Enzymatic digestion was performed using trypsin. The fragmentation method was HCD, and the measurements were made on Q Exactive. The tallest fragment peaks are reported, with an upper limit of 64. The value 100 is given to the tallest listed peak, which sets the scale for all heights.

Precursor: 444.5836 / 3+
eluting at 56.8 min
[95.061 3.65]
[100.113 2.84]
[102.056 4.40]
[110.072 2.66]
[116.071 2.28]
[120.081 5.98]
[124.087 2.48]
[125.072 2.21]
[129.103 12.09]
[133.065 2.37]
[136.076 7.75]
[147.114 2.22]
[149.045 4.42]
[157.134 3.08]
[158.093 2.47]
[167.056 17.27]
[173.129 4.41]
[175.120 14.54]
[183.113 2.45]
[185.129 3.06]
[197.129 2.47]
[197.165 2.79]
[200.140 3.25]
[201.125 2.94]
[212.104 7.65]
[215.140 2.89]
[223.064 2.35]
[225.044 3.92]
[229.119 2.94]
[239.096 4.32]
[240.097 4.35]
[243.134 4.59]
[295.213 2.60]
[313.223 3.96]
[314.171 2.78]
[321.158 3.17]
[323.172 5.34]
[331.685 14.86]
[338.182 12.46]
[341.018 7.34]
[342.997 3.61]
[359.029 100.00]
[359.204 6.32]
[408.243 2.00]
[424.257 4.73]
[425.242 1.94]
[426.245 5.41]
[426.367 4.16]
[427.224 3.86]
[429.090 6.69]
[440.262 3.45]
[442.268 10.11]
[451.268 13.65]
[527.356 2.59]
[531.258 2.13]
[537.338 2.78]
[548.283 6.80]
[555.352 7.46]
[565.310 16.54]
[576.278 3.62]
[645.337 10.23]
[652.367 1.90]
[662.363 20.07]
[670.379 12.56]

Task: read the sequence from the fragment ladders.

The neutral mass calculated from the precursor m/z 444.5836 and charge 3+ is 1330.729 Da.

Take water plus a proton (19.018) as the start and read the y series from the C-terminus:
y1 175.120: +156.102 = R
y2 338.182: +163.062 = Y
y3 451.268: +113.086 = L/I
y4 565.310: +114.042 = N
y5 662.363: +97.053 = P
The gap from the last y ion to the whole peptide (MH+) is 669.37, which corresponds to residues not identified by this step

Take a proton (1.007) as the start and read the b series from the N-terminus:
b2 200.140: +199.133 = tentatively A + K, order unknown
b3 313.223: +113.083 = L/I
b4 442.268: +129.045 = E
b5 555.352: +113.084 = L/I
b6 670.379: +115.027 = D

Reading, N- to C-terminus: [gap 199.133]LELDPNLYR (unresolved stretches are given as masses). Leu and Ile weigh the same, so both are written L.

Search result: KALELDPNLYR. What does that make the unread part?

- KA: calculated 199.132, observed 199.133
The peptide's calculated mass is 1330.725 Da.

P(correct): 99%
Annotation: 102.056 imm(E) | 136.076 imm(Y) | 157.134 internal AL-CO | 158.093 y1-NH3 | 175.120 y1 | 183.113 b2-NH3 | 185.129 internal AL | 200.140 b2 | 201.125 internal LD-CO | 212.104 internal PN | 215.140 internal LE-CO | 229.119 internal LD | 243.134 internal LE | 295.213 b3-H2O | 313.223 b3 | 314.171 internal ALE | 321.158 y2-NH3 | 323.172 y5-NH3^2 | 331.685 y5^2 | 338.182 y2 | 424.257 b4-H2O | 425.242 b4-NH3 | 442.268 b4 | 451.268 y3 | 527.356 a5 | 537.338 b5-H2O | 548.283 y4-NH3 | 555.352 b5 | 565.310 y4 | 645.337 y5-NH3 | 652.367 b6-H2O | 662.363 y5 | 670.379 b6